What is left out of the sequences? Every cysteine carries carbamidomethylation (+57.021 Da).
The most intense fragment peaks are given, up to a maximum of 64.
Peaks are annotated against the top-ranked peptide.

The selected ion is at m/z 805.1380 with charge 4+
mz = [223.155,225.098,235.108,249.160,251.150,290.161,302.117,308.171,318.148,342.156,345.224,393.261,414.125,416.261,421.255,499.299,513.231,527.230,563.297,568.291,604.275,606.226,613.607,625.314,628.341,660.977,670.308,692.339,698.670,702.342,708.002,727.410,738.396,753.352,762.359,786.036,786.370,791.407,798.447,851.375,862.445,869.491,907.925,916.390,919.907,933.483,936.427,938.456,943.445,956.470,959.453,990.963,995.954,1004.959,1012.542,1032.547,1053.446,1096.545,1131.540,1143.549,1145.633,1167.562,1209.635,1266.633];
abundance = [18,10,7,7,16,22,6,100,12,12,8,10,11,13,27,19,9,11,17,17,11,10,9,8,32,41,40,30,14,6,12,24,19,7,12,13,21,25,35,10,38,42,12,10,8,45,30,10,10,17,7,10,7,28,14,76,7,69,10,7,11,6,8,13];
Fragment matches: 223.155 [internal HI-CO] | 225.098 [internal HS] | 235.108 [internal YA] | 251.150 [internal HI] | 290.161 [b3-H2O] | 308.171 [b3] | 318.148 [internal IM[+15.9949]G] | 345.224 [y3] | 393.261 [a4] | 416.261 [y4] | 421.255 [b4] | 499.299 [y5-CH4SO] | 563.297 [y5] | 568.291 [b5] | 625.314 [b6] | 628.341 [y6-CH4SO] | 670.308 [b19+++] | 692.339 [y6] | 708.002 [b20+++] | 727.410 [y7-CH4SO] | 738.396 [b7] | 762.359 [b21+++] | 786.036 [b22+++] | 786.370 [b22+++ M+1] | 791.407 [y7] | 798.447 [y8-CH4SO] | 862.445 [y8] | 907.925 [y16++] | 933.483 [y9] | 936.427 [b18++] | 938.456 [b9-H2O] | 956.470 [b9] | 995.954 [b19-H2O++] | 1004.959 [b19++] | 1032.547 [y10-CH4SO] | 1096.545 [y10] | 1131.540 [y21++] | 1145.633 [y11-CH4SO] | 1167.562 [b12] | 1209.635 [y11] | 1266.633 [b13]
Peptide call: AVHIM[+15.9949]GLMSPGGVHSHEDHIYAAVEM[+15.9949]AAVR (99%)
Molecular formula: C138H217N41O42S3
Precursor mass error: -1.2 ppm
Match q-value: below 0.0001
From protein: 2,3-bisphosphoglycerate-independent phosphoglycerate mutase (gpmI, B6EHF5)
Protein's organism: Aliivibrio salmonicida
Neutral mass: 3216.523 Da

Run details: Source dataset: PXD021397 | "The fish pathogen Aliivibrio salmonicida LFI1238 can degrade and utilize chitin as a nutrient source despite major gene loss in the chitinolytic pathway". The origin of the sample is Aliivibrio salmonicida LFI1238. The sample: strain: LFI1238; medium: minimal medium with 1% beta-chitin as sole carbon source; time: mid-exponential phase. The proteins were cleaved with trypsin. Fragmentation was carried out by HCD, with Q Exactive as the instrument.